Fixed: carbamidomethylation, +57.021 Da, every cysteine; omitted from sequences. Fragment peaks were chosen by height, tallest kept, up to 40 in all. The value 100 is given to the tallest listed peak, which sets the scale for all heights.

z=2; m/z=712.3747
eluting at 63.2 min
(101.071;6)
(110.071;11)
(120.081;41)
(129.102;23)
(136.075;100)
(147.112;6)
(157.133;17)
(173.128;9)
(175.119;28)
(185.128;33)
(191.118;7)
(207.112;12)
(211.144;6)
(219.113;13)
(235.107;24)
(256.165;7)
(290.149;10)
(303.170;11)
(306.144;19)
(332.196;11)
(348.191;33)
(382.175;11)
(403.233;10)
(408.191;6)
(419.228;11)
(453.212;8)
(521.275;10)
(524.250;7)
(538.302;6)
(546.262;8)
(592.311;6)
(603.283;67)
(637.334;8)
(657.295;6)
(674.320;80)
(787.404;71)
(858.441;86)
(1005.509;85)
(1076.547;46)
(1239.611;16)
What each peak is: {"175.12": "y1", "546.26": "y4", "603.28": "y5", "674.32": "y6", "787.40": "y7", "858.44": "y8", "1005.51": "y9", "1076.55": "y10", "1239.61": "y11", "185.13": "b2", "348.19": "b3", "419.23": "b4", "637.33": "b6", "657.30": "y6-NH3", "157.13": "a2", "191.12": "AF-CO internal", "207.11": "AY-CO internal", "219.11": "AF internal", "235.11": "AY internal", "256.17": "ALA internal", "290.15": "AFA internal", "306.14": "AYA internal", "332.20": "FAL internal", "382.18": "YAF internal", "403.23": "AFAL internal", "453.21": "AYAF internal", "101.07": "imm Q", "120.08": "imm F", "136.08": "imm Y"}
Leading candidate: LAYAFALAGNQER - very strong, 99%
Molecular formula: C64H98N18O19
Calculated monoisotopic mass: 1422.7256 Da
Matched intensity: 89%
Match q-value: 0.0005
Cleavage: one end was not made by the enzyme

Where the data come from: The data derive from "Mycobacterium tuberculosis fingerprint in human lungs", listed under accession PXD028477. Species listed for the study: Homo sapiens and Mycobacterium tuberculosis H37Rv. Recorded for this sample: material: exhaled breath condensate; extract: total protein, trypsin digest. The peptides come from proteins digested with trypsin. Instrument used: Q Exactive HF-X.